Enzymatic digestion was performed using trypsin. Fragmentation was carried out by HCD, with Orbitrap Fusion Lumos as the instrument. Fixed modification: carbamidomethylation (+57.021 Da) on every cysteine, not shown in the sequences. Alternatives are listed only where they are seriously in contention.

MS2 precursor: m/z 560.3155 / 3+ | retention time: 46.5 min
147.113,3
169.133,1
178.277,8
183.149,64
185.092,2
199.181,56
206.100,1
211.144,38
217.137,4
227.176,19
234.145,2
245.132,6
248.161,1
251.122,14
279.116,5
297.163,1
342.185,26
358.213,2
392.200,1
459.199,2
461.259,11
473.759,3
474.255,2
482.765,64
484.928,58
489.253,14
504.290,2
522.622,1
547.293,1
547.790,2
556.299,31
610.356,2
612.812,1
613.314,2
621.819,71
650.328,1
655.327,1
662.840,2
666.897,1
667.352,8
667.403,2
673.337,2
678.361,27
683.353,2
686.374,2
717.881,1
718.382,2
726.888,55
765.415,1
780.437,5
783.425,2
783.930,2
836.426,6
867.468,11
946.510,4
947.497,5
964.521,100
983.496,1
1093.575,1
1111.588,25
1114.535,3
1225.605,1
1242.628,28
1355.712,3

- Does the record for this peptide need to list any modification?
  No, nothing to report.

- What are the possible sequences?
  {"ILPIMFPSLYRNSK": "99%"}

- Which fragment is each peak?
  147.11 y1 | 183.15 int(LP-CO) | 185.09 int(PS) | 199.18 a2 | 211.14 int(LP) | 217.14 int(IM-CO) | 227.18 b2 | 234.15 y2 | 245.13 int(IM) | 251.12 int(MF-CO) | 279.12 int(MF) | 342.19 int(PIM) | 392.20 int(IMF) | 473.76 y8-H2O++ | 474.26 y8-NH3++ | 482.77 y8++ | 484.93 y12+++ | 489.25 int(PIMF) | 504.29 y4 | 522.62 y13+++ | 547.29 y9-H2O++ | 547.79 y9-NH3++ | 556.30 y9++ | 612.81 y10-H2O++ | 613.31 y10-H2O++ 13C | 621.82 y10++ | 650.33 y5-NH3 | 667.35 y5 | 673.34 int(PIMFPS) | 678.36 y11++ | 717.88 y12-H2O++ | 718.38 y12-H2O++ 13C | 726.89 y12++ | 780.44 y6 | 783.43 y13++ | 783.93 y13++ 13C | 867.47 y7 | 946.51 y8-H2O | 947.50 y8-NH3 | 964.52 y8 | 1093.58 y9-H2O | 1111.59 y9 | 1225.61 y10-NH3 | 1242.63 y10 | 1355.71 y11